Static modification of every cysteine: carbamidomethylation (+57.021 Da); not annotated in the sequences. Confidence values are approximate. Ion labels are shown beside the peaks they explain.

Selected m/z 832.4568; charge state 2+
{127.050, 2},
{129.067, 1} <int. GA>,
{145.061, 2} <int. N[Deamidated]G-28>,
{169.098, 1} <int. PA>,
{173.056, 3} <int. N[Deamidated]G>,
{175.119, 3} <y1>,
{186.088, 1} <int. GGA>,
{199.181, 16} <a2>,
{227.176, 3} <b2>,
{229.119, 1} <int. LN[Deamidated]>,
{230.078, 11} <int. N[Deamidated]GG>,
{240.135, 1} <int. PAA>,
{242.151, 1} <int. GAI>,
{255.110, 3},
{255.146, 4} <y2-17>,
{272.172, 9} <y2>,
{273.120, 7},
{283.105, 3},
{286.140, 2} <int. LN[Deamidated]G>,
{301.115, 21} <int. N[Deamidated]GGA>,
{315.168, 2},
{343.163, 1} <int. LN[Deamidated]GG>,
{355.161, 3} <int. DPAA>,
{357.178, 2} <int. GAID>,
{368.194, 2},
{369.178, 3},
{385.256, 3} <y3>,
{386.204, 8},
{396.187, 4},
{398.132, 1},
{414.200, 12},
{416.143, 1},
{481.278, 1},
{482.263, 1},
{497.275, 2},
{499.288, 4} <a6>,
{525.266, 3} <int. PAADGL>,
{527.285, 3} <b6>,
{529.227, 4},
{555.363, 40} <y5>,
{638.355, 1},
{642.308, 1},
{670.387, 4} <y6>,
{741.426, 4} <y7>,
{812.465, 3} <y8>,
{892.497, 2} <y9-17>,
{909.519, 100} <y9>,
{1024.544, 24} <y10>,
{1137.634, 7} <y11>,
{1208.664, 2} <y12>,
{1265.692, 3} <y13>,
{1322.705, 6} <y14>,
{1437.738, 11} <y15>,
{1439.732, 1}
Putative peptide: ILN[Deamidated]GGAIDPAADGLLPR [secure]
Precursor mass error: +3.0 ppm
Bonds covered: 14 of 16
Precursor neutral mass: 1662.899 Da
Order taken from the database: G13-L14

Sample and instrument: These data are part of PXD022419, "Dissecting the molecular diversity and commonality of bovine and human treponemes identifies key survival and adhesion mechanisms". The sample: material: cell pellet. Digestion enzyme: trypsin. The mass spectrometer was Q Exactive.